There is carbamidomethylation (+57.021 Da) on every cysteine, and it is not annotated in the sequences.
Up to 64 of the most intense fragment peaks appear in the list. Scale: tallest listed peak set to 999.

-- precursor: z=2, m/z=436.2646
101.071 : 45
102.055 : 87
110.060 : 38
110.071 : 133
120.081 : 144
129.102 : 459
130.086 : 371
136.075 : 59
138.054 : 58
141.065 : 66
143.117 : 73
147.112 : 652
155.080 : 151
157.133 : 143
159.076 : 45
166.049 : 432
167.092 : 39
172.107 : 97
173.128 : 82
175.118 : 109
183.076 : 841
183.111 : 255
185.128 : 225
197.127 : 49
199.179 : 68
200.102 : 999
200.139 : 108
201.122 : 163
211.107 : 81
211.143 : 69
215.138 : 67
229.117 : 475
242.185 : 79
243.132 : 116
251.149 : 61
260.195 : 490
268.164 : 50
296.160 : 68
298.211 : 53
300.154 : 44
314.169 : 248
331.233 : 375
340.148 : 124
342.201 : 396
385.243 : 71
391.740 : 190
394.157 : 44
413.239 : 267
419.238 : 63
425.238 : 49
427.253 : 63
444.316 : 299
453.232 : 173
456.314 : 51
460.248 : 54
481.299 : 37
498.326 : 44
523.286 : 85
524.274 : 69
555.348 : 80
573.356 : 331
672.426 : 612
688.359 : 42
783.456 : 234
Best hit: AQVELALK (prob. 99%)
Calculated monoisotopic mass: 870.5175 Da | Explained intensity: 75% | Measured neutral mass: 870.515 Da
Fragment matches: [(101.071, "immonium Q"), (102.055, "immonium E"), (129.102, "y1-H2O+"), (130.086, "y1-NH3+"), (147.112, "y1+"), (157.133, "LA-CO internal"), (172.107, "a2+"), (183.076, "b2-NH3+"), (185.128, "LA internal"), (200.102, "b2+"), (201.122, "VE-CO internal"), (211.107, "VE-H2O internal"), (215.138, "EL-CO internal"), (229.117, "VE internal"), (242.185, "y2-H2O+"), (243.132, "EL internal"), (260.195, "y2+"), (296.160, "ELA-H2O internal"), (298.211, "LAL internal"), (314.169, "ELA internal"), (331.233, "y3+"), (342.201, "VEL internal"), (391.740, "y7-H2O++"), (413.239, "VELA internal"), (427.253, "ELAL internal"), (444.316, "y4+"), (523.286, "b5-H2O+"), (524.274, "b5-NH3+"), (555.348, "y5-H2O+"), (573.356, "y5+"), (672.426, "y6+"), (783.456, "y7-NH3+")]

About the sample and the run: The proteins had been digested by trypsin. The instrument in this experiment was Q Exactive HF; ions were fragmented by HCD.